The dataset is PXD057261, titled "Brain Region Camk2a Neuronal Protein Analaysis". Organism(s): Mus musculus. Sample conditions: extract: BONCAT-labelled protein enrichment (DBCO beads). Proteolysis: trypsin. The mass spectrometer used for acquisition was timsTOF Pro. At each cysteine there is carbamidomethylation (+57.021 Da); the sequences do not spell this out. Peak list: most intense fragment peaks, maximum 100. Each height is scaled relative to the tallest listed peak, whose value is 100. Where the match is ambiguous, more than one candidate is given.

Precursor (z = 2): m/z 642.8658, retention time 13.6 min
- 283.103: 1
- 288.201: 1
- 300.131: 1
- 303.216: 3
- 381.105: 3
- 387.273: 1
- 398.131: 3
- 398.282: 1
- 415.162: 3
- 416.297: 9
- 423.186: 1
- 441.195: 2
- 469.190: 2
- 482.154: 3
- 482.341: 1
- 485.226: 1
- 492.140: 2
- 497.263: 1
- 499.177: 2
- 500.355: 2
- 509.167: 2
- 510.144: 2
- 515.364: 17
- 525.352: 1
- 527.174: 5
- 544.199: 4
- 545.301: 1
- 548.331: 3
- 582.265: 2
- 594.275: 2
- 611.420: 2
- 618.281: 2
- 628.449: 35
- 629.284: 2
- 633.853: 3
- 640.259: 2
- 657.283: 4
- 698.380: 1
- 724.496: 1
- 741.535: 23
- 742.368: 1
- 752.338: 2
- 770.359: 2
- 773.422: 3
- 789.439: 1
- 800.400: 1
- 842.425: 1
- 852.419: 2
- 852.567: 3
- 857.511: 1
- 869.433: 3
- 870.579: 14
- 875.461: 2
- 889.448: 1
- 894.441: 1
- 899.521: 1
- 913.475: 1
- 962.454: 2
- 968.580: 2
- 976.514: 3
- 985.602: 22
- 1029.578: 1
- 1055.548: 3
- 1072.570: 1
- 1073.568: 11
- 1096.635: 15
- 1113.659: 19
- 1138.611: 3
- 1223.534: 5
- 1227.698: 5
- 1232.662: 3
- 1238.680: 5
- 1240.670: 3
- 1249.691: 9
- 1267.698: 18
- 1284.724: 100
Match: GNQDEILVIRK
Estimated confidence: 99%
PTMs: none
Chemical formula: C55H97N17O18
Calculated mass: 1283.7197 Da
Share of listed intensity explained: 73%
Bond coverage: 10 of 10
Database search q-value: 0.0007
Protein: Dynamin-1 (Dnm1, P39053)
Protein's organism: Mus musculus
Measured neutral mass: 1283.717 Da
Labelled peaks: y2 (303.216), y3 (416.297), y4 (515.364), y5 (628.449), y6 (741.535), y7 (870.579), y8 (985.602), y9 (1113.659), y10 (1227.698), b3 (300.131), b4 (415.162), b5 (544.199), b6 (657.283), b7 (770.359), b8 (869.433), b10 (1138.611), y5-NH3 (611.420), y6-NH3 (724.496), y7-H2O (852.567), y8-NH3 (968.580), y9-NH3 (1096.635), y9-H2O^2 (548.331), b3-NH3 (283.103), b4-NH3 (398.131), b5-NH3 (527.174), b6-NH3 (640.259), b8-NH3 (852.419), a6 (629.284), a7 (742.368), prec-H2O^2 (633.853), prec (1284.724), int(LVIR) (482.341)